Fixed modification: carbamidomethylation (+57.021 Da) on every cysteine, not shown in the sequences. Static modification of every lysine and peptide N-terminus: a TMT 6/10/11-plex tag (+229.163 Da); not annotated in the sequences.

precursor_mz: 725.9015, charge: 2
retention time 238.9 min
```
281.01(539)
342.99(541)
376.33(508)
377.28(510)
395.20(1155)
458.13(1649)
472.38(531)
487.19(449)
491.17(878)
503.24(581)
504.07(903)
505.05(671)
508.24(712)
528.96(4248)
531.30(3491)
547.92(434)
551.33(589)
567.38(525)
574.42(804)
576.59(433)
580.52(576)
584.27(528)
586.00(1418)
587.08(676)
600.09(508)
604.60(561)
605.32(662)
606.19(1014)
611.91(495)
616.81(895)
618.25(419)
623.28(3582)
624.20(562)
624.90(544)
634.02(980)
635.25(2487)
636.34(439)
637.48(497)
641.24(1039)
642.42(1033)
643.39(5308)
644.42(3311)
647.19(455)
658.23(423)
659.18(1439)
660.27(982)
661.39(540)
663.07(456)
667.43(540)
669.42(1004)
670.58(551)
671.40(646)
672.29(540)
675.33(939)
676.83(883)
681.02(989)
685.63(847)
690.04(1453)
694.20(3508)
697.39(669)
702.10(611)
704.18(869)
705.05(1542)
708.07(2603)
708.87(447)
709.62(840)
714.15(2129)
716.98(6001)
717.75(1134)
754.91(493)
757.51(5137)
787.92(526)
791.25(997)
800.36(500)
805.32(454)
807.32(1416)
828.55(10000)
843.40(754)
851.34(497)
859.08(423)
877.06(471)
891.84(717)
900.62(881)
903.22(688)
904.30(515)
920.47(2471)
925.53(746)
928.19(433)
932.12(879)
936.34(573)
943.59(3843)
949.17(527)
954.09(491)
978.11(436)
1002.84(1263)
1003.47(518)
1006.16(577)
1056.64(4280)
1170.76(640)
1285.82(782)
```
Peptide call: TTVLLADINDF
Confidence: 99%
Modified residues: only the fixed ones
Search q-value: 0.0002
Peptide ends: one end was not made by the enzyme
Fragment matches:
ion	m/z
y3	395.20
y4-NH3	491.17
a3	503.24
y4	508.24
b3	531.30
y5-H2O	605.32
y5-NH3	606.19
y5	623.28
y5 13C	624.20
y6	694.20
prec-H2O(2+)	716.98
b5	757.51
y7	807.32
b6	828.55
y8	920.47
b7-H2O	925.53
b7	943.59
b8	1056.64
b9	1170.76
b10	1285.82

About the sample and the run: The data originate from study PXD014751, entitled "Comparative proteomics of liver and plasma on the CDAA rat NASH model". Organism of origin: Rattus norvegicus. Recorded for this sample: strain: Han Wistar (RjHan:WI); time: 12 weeks on diet; diet: CDAA and CSAA animals mixed in one TMT plex. For digestion, trypsin was used. These are CID spectra acquired on Orbitrap Fusion Lumos. The fragment scans are low resolution (about ±0.5 m/z).